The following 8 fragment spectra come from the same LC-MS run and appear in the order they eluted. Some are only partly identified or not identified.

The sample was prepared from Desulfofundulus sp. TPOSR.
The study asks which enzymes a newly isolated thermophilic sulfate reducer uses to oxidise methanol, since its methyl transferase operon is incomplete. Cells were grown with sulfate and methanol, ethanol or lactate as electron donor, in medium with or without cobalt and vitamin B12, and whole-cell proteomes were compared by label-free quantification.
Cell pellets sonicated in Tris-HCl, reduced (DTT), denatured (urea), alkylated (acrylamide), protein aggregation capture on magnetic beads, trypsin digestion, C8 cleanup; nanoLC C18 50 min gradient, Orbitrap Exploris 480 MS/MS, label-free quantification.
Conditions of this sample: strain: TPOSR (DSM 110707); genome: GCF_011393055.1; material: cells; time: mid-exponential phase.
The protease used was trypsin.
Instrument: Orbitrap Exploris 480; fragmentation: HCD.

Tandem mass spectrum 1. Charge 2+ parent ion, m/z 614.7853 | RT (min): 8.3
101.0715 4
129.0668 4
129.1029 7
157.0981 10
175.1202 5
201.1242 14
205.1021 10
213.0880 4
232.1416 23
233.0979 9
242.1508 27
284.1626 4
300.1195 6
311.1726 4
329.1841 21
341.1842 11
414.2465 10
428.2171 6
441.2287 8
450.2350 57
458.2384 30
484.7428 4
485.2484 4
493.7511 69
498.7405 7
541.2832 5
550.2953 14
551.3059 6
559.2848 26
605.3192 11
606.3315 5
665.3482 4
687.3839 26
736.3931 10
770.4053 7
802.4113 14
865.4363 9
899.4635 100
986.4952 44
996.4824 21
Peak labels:
  175.1202 y1
  205.1021 a2
  233.0979 b2
  414.2465 y4
  498.7405 y9++
  551.3059 y5
  665.3482 y6
  736.3931 y7
  865.4363 y8
  996.4824 y9
Plausible peptides:
1) TMMEANHPAAR, probability 90%

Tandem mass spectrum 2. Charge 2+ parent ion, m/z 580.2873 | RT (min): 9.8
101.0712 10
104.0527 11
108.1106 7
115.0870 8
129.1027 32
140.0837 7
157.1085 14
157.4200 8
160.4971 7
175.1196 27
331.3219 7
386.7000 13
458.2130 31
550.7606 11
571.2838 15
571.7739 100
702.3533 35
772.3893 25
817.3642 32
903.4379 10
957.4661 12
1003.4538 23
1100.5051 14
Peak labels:
  157.1085 y1-H2O
  175.1196 y1
  458.2130 b3
  571.2838 prec-H2O++
  571.7739 prec-NH3++
  702.3533 y8
  817.3642 b8
  1003.4538 y10
Plausible peptides:
1) RWDTSGGGPAR, probability 85%

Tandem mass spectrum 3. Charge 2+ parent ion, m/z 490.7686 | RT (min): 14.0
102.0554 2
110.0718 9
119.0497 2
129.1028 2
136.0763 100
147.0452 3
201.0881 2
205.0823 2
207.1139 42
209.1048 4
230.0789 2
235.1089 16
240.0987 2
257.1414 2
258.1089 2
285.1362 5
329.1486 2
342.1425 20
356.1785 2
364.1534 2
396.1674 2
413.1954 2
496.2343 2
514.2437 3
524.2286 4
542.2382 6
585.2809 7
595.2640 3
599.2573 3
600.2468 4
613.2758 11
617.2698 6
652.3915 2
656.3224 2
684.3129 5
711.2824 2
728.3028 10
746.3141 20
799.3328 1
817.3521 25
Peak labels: no ion series assigned
Plausible peptides: no confident match

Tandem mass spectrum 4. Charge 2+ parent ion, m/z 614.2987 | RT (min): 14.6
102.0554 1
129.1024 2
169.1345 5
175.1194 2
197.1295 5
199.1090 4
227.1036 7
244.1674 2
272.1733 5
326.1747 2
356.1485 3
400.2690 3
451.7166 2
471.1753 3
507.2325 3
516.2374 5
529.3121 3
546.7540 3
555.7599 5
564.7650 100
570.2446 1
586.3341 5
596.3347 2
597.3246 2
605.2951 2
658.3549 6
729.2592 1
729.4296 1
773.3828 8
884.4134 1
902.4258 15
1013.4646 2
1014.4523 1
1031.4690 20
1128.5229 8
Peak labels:
  102.0554 imm E
  169.1345 a2
  175.1194 y1
  197.1295 b2
  199.1090 internal-PE-CO
  227.1036 internal-PE
  272.1733 y2
  326.1747 b3
  356.1485 internal-PEE
  400.2690 y3
  451.7166 y7++
  471.1753 internal-PEED
  507.2325 y8-H2O++
  516.2374 y8++
  529.3121 y4
  555.7599 y9-H2O++
  564.7650 y9++
  570.2446 b5
  605.2951 prec-H2O++
  658.3549 y5
  729.2592 internal-PEEDEE
  773.3828 y6
  884.4134 y7-H2O
  902.4258 y7
  1013.4646 y8-H2O
  1014.4523 y8-NH3
  1031.4690 y8
  1128.5229 y9
Plausible peptides:
1) VPEEDEEKPR, probability 99%

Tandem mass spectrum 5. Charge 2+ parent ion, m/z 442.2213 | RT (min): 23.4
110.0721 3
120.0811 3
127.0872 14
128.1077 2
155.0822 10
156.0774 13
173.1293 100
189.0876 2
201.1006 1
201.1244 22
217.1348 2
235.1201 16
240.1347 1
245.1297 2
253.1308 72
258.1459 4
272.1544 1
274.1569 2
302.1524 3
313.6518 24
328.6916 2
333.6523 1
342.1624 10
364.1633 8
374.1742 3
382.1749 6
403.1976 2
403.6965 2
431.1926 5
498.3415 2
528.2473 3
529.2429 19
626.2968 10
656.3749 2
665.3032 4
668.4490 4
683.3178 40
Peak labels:
  110.0721 imm H
  120.0811 imm F
  127.0872 internal-GP-CO
  155.0822 internal-GP
  156.0774 y1
  173.1293 a2
  201.1244 b2
  217.1348 internal-PF-CO
  235.1201 y2-H2O
  240.1347 b3-H2O
  245.1297 internal-PF
  253.1308 y2
  258.1459 b3
  302.1524 internal-GPF
  313.6518 y5++
  342.1624 y6++
  364.1633 y3-H2O
  374.1742 internal-PFE
  382.1749 y3
  431.1926 internal-GPFE
  529.2429 y4
  626.2968 y5
  665.3032 y6-H2O
  683.3178 y6
Plausible peptides:
1) SLGPFEPH, probability 99%

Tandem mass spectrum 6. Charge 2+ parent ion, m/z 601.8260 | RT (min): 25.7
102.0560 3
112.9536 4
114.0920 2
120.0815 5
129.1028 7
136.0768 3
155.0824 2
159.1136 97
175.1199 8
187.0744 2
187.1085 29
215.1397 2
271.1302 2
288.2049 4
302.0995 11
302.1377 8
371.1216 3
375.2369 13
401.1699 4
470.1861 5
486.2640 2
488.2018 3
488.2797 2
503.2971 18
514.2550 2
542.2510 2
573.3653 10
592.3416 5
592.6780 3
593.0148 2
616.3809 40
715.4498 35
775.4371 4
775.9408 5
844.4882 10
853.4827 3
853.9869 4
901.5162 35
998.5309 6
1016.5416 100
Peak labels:
  102.0560 imm E
  159.1136 a2
  175.1199 y1
  187.0744 internal-GE
  187.1085 b2
  288.2049 y2
  302.0995 internal-DGE
  302.1377 b3
  375.2369 y3
  401.1699 internal-VDGE
  470.1861 b5-H2O
  488.2018 b5
  503.2971 y4
  616.3809 y5
  715.4498 y6
  844.4882 y7
  901.5162 y8
  998.5309 y9-H2O
  1016.5416 y9
Plausible peptides:
1) SVDGEVLQSIR, probability 99%

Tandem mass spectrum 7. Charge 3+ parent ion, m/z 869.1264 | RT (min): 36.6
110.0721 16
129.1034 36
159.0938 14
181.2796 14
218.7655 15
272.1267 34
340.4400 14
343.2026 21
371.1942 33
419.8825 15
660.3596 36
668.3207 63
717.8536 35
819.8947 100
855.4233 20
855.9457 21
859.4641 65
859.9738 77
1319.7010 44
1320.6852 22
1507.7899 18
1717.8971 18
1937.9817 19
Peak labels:
  129.1034 a2
  272.1267 b3
  371.1942 b4
  660.3596 y12++
  859.4641 y16++
  1319.7010 y12
  1507.7899 y14
  1717.8971 y16
Plausible peptides:
1) GVDVIEAGFPITSPGDYEAVKTIAR, probability 60%

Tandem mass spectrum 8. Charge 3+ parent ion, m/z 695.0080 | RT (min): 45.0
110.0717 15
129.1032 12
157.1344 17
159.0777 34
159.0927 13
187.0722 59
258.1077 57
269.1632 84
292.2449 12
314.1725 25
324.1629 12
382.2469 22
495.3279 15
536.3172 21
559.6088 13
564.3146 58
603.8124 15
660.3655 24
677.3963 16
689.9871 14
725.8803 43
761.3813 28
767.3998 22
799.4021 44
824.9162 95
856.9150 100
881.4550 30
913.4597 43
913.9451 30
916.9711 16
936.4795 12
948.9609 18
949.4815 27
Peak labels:
  159.0777 a2
  187.0722 b2
  258.1077 b3
  314.1725 internal-LAE
  603.8124 y10++
  660.3655 y11++
  725.8803 y12++
  767.3998 y13-CH4SO++
  799.4021 y13++
  824.9162 y14-CH4SO++
  856.9150 y14++
  881.4550 y15-CH4SO++
  913.4597 y15++
  916.9711 y16-CH4SO++
  948.9609 y16++
Plausible peptides:
1) DAALDM(ox)MLAEGLENVYRR, probability 85%